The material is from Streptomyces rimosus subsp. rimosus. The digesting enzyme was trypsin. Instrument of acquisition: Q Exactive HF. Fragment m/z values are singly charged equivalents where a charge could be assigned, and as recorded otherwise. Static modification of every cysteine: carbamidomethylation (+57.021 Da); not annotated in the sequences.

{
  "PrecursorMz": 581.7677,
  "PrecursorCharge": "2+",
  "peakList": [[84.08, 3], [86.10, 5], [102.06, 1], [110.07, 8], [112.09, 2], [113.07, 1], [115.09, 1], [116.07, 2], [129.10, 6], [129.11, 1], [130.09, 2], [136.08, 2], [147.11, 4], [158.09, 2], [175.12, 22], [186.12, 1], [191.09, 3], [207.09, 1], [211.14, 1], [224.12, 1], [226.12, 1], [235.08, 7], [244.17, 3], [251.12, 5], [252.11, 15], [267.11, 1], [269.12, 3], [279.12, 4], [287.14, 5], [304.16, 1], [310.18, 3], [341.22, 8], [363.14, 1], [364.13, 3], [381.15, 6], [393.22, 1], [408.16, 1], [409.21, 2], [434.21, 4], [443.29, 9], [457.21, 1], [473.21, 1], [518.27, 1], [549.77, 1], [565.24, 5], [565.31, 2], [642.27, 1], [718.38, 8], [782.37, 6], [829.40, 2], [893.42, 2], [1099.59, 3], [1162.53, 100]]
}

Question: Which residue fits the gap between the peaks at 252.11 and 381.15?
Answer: Difference 129.04, in line with glutamate (E) (residue mass 129.04).

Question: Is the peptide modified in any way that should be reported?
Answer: Yes, the peptide has oxidation on M7.

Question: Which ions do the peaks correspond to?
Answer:
y1+ +K: 147.11
y2+ +Y: 310.18
y3+ +M[+15.9949]: 457.21
y6+ +PEV: 782.37
b2+ +NH: 252.11
b3+ +E: 381.15
y1-H2O+: 129.10
y1-NH3+: 130.09
y3-CH4SO+: 393.22
y6-CH4SO+: 718.38
b2-NH3+: 235.08
b3-H2O+: 363.14
b3-NH3+: 364.13
a2+: 224.12
int PEVM[+15.9949]: 473.21
immonium K-NH3: 84.08
immonium E: 102.06
immonium H: 110.07
immonium Y: 136.08

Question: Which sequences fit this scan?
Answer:
- NHEPEVM[+15.9949]YK (prob. 90%)

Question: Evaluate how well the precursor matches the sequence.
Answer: Using the theoretical m/z of 581.7635, one obtains an error of +7.2 ppm.

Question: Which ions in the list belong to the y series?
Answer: y1, y2, y3 and y6.

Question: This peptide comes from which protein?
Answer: Aspartate--tRNA ligase (aspS, A0ABY3Z2Y7), residues 488 to 496.

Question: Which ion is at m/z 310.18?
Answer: m/z 310.18 is labelled y2+, which refers to the last 2 residues (YK), charge 1+.